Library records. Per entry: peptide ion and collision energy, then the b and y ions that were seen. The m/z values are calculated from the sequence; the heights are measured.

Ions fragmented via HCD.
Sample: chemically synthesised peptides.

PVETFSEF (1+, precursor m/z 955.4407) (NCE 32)
166.086	4	y1
197.128	70	b2
326.171	100	b3
382.161	6	y3
427.219	68	b4
574.287	14	b5
661.319	5	b6
790.362	7	b7

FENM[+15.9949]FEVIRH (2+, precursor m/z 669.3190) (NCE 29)
156.077	100	y1
277.118	33	b2
312.178	40	y2
391.161	20	b3
425.262	23	y3
474.242	5	y7^2+
524.330	27	y4
531.263	34	y8^2+
538.197	15	b4
595.785	11	y9^2+
653.373	35	y5
800.441	46	y6
947.477	10	y7
1061.520	16	y8

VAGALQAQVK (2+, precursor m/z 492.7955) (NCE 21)
147.113	7	y1
171.113	53	b2
228.134	11	b3
246.181	4	y2
299.171	17	b4
343.713	4	y6^2+
374.240	3	y3
407.743	13	y8^2+
412.255	11	b5
443.261	21	y9^2+
445.277	13	y4
540.314	5	b6
573.336	28	y5
611.351	2	b7
686.420	36	y6
739.410	4	b8
757.457	8	y7
814.478	100	y8
838.478	3	b9
885.515	21	y9

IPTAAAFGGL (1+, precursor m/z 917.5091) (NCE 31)
189.123	9	y2
211.144	20	b2
246.145	15	y3
312.192	22	b3
383.229	48	b4
393.213	24	y4
454.266	84	b5
464.250	15	y5
525.303	100	b6
672.372	30	b7
729.393	19	b8
804.425	44	y9

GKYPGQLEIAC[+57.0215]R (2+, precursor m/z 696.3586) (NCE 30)
175.119	2	y1
186.124	26	b2
335.150	1	y2
349.187	32	b3
406.187	4	y3
519.271	6	y4
522.269	37	y9^2+
603.800	31	y10^2+
648.313	8	y5
761.397	9	y6
889.456	4	y7
946.477	13	y8
1043.530	100	y9
1206.594	12	y10

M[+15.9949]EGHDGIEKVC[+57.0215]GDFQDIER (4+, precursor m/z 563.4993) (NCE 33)
175.119	28	y1
209.126	2	y3^2+
277.085	2	b2
293.600	2	b5^2+
304.162	30	y2
417.246	51	y3
443.174	6	b8^2+
471.166	2	b4
482.199	3	b13^3+
532.273	100	y4
556.756	2	b10^2+
586.193	4	b5
660.331	32	y5
665.282	2	b12^2+
722.795	24	b13^2+
796.329	3	b14^2+
807.400	11	y6
885.341	9	b8
974.414	2	b17^2+
979.448	2	y8
1013.436	4	b9
1139.479	4	y9

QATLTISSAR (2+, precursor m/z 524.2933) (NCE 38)
175.119	24	y1
200.103	16	b2
246.156	5	y2
301.151	7	b3
333.188	9	y3
420.220	51	y4
515.282	25	b5
533.304	54	y5
634.352	100	y6
747.436	34	y7
848.484	67	y8
919.521	13	y9

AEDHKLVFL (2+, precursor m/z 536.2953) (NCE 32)
132.102	53	y1
201.087	41	b2
279.170	100	y2
316.114	4	b3
378.742	13	y6^2+
397.214	13	b7^2+
436.255	23	y7^2+
453.173	23	b4
470.748	18	b8^2+
500.777	7	y8^2+
581.268	20	b5
619.418	23	y5
694.352	34	b6
756.477	14	y6
793.420	53	b7
871.504	23	y7
940.489	32	b8

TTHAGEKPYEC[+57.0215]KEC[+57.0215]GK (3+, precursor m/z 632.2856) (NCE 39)
147.113	19	y1
203.103	11	b2
204.134	30	y2
340.162	30	b3
364.165	48	y3
411.199	15	b4
493.208	24	y4
585.750	29	y9^2+
621.302	29	y5
649.797	14	y10^2+
742.829	14	y12^2+
778.348	32	y13^2+
781.333	51	y6
910.376	43	y7
1073.439	27	y8
1170.492	100	y9

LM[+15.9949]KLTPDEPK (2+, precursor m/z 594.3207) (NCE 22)
147.113	7	y1
244.166	37	y2
261.127	42	b2
373.208	12	y3
389.222	16	b3
464.261	22	y8^2+
488.235	7	y4
502.306	17	b4
537.779	14	y9^2+
585.288	100	y5
603.353	22	b5
686.336	37	y6
799.420	38	y7
815.433	11	b7
927.515	58	y8
944.476	33	b8

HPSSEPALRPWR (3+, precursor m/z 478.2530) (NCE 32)
175.119	9	y1
235.119	20	b2
448.267	28	y7^2+
458.251	6	y3
512.788	2	y8^2+
538.226	2	b5
556.304	11	y9^2+
599.820	38	y10^2+
648.346	100	y11^2+
895.526	2	y7

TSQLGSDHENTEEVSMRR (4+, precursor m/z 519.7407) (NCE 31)
175.119	8	y1
189.087	24	b2
317.146	7	b3
324.684	15	y5^2+
389.205	9	y6^2+
453.727	3	y7^2+
463.218	18	y11^3+
487.251	4	b5
501.560	8	y12^3+
530.571	15	y13^3+
549.578	100	y14^3+
561.272	17	y9^2+
574.283	1	b6
587.272	67	y15^3+
625.793	27	y10^2+
629.959	4	y16^3+
658.969	12	y17^3+
694.323	27	y11^2+
751.836	10	y12^2+
795.352	8	y13^2+
823.863	52	y14^2+
880.405	18	y15^2+

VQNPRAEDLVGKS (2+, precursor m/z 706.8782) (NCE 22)
228.134	17	b2
234.145	20	y2
291.166	58	y3
342.177	8	b3
390.235	15	y4
503.319	30	y5
512.265	11	b9^2+
536.293	2	y10^2+
561.799	10	b10^2+
590.309	6	b11^2+
593.315	8	y11^2+
618.346	5	y6
654.357	93	b12^2+
657.344	7	y12^2+
795.411	8	b7
818.425	2	y8
910.438	31	b8
1023.522	28	b9
1071.579	8	y10
1122.590	100	b10
1179.612	38	b11
1185.622	6	y11